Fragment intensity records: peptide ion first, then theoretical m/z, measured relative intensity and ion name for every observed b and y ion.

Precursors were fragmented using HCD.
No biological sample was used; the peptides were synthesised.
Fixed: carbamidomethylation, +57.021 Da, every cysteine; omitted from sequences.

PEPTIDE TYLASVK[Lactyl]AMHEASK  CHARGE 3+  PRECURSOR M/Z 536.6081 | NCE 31
(147.113, 999) [y1], (234.145, 148) [y2], (265.118, 679) [b2], (286.145, 84) [y5^2], (305.182, 87) [y3], (378.202, 82) [b3]
(418.232, 17) [b7^2], (434.225, 110) [y4], (449.239, 425) [b4], (487.242, 290) [y8^2], (536.776, 511) [y9^2], (571.283, 233) [y5]
(580.292, 350) [y10^2], (615.811, 431) [y11^2], (672.353, 488) [y12^2], (702.324, 131) [y6], (731.356, 3) [b13^2], (753.885, 12) [y13^2]
(773.361, 380) [y7], (973.477, 301) [y8], (1072.546, 95) [y9], (1159.578, 107) [y10], (1230.615, 17) [y11]

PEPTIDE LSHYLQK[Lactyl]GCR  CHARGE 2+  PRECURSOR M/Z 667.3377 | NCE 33
(175.119, 449) [y1], (201.123, 55) [b2], (338.182, 999) [b3], (392.171, 87) [y3], (498.750, 36) [y7^2], (501.246, 326) [b4]
(567.280, 58) [y8^2], (614.330, 138) [b5], (742.388, 91) [b6], (942.504, 58) [b7]

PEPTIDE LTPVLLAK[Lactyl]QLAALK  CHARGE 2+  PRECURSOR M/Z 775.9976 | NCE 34
(147.113, 303) [y1], (215.139, 251) [b2], (260.197, 212) [y2], (312.192, 39) [b3], (331.234, 216) [y3], (402.271, 249) [y4]
(411.260, 97) [b4], (457.787, 30) [y8^2], (515.355, 198) [y5], (524.344, 80) [b5], (570.871, 43) [y10^2], (637.428, 36) [b6]
(643.414, 195) [y6], (668.932, 172) [y12^2], (843.530, 514) [y7], (914.567, 999) [y8], (1027.651, 984) [y9], (1140.735, 995) [y10]
(1239.803, 174) [y11], (1336.856, 286) [y12]

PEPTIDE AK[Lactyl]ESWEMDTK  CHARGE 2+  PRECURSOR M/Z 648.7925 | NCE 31
(147.113, 798) [y1], (248.160, 288) [y2], (272.160, 999) [b2], (363.187, 105) [y3], (401.203, 181) [b3], (488.235, 123) [b4]
(494.228, 196) [y4], (575.740, 24) [b9^2], (613.274, 122) [y9^2], (623.271, 88) [y5], (809.350, 91) [y6], (896.382, 449) [y7]
(1025.424, 575) [y8], (1225.541, 6) [y9]

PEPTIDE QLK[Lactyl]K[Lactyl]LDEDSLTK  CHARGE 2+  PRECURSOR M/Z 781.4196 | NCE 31
(147.113, 780) [y1], (242.150, 178) [b2], (248.160, 735) [y2], (361.245, 31) [y3], (442.266, 666) [b3], (448.277, 338) [y4]
(560.790, 20) [y9^2], (563.304, 340) [y5], (660.848, 171) [y10^2], (692.346, 551) [y6], (717.390, 128) [y11^2], (807.373, 629) [y7]
(870.493, 32) [b6], (920.457, 999) [y8], (1120.573, 659) [y9], (1201.595, 30) [b9], (1320.689, 365) [y10], (1415.726, 19) [b11]